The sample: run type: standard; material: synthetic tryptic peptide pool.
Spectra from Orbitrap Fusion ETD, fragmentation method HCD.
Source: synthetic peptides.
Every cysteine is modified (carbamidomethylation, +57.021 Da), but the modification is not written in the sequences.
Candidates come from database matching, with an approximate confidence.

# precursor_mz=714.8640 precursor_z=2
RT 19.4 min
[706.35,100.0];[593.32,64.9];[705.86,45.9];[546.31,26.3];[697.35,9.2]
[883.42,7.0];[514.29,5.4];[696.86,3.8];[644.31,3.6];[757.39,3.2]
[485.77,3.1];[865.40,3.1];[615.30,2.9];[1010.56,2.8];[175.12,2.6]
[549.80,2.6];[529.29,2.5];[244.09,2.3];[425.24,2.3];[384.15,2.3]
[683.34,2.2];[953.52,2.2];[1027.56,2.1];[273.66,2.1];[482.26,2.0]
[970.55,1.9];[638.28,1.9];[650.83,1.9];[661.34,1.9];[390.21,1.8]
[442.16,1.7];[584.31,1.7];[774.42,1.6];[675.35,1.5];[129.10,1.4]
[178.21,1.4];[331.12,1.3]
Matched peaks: precursor-NH3^2+ (706.35), y12^2+ (593.32), precursor-H2O^2+ (705.86), y5 (546.31), b9 (883.42), y10^2+ (514.29), y6-NH3 (644.31), y7-NH3 (757.39), y9^2+ (485.77), b9-H2O (865.40), y1 (175.12), y11^2+ (549.80), y5-NH3 (529.29), b2 (244.09), int(PVLD) (425.24), b4-H2O (384.15), y9-NH3 (953.52), y10 (1027.56), int(PVLDG) (482.26), y9 (970.55), b7-NH3 (638.28), y13^2+ (650.83), y6 (661.34), b5-NH3 (442.16), y7 (774.42), b3 (331.12)
Best match: QDSAGPVLDGARSR [almost certain]
Calculated monoisotopic mass: 1427.7117 Da; Share of listed intensity explained: 91%; Order not fixed by the main ion series: P6-V7, G10-S13